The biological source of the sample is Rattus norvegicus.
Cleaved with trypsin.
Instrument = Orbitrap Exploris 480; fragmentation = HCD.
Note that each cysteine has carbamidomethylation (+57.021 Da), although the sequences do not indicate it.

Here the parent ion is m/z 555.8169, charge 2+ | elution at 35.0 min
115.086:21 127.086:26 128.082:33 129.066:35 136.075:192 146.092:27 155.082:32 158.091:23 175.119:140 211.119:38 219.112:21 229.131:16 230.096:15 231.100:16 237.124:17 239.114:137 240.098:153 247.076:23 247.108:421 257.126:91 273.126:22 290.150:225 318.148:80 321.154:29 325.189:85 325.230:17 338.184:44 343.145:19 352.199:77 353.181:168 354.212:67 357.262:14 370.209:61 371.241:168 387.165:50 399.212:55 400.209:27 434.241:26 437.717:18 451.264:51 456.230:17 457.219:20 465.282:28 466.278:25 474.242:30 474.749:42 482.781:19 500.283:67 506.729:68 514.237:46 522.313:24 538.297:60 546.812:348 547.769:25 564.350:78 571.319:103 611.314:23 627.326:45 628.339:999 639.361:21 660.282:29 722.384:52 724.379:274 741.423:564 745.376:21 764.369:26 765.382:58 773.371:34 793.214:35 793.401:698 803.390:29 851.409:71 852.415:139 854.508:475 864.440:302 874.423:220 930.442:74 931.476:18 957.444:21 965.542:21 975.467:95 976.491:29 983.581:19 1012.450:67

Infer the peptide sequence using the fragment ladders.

Neutral mass 1109.619 Da (precursor m/z 555.8169, 2+).

y-ion series, C-terminus onward, starting at 19.018 (water plus a proton):
y1 175.119: +156.101 = R
y3 371.241: +196.122 = perhaps P + V (order unknown)
y4 500.283: +129.042 = E
y5 571.319: +71.036 = A
y6 628.339: +57.020 = G
y7 741.423: +113.084 = L/I
y8 854.508: +113.085 = L/I
Intact peptide (MH+) less the final y ion: 256.12 = a gap consistent with Q + Q

We read the b series from the N-terminus, starting from a proton (1.007):
b2 257.126: +256.119 = a gap consistent with Q + Q
b3 370.209: +113.083 = L/I

Sequence with mass gaps: [256.119 Da]LLGAE[196.122 Da]R. L = Leu or Ile.

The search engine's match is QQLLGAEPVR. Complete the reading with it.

QQ accounts for the 256.119 gap (calc. 256.117).
PV accounts for the 196.122 gap (calc. 196.121).
Whole peptide: calculated 1109.619 Da, measured 1109.619.

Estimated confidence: near certain, 99%
Ion assignments:
* 129.07 = GA internal
* 158.09 = y1-NH3
* 175.12 = y1
* 229.13 = a2
* 239.11 = b2-H2O
* 240.10 = b2-NH3
* 257.13 = b2
* 352.20 = b3-H2O
* 353.18 = b3-NH3
* 354.21 = y3-NH3
* 370.21 = b3
* 371.24 = y3
* 465.28 = b4-H2O
* 482.78 = y9-H2O(2+)
* 500.28 = y4
* 546.81 = precursor-H2O(2+)
* 571.32 = y5
* 611.31 = y6-NH3
* 628.34 = y6
* 722.38 = b7-H2O
* 741.42 = y7
* 854.51 = y8
* 965.54 = y9-NH3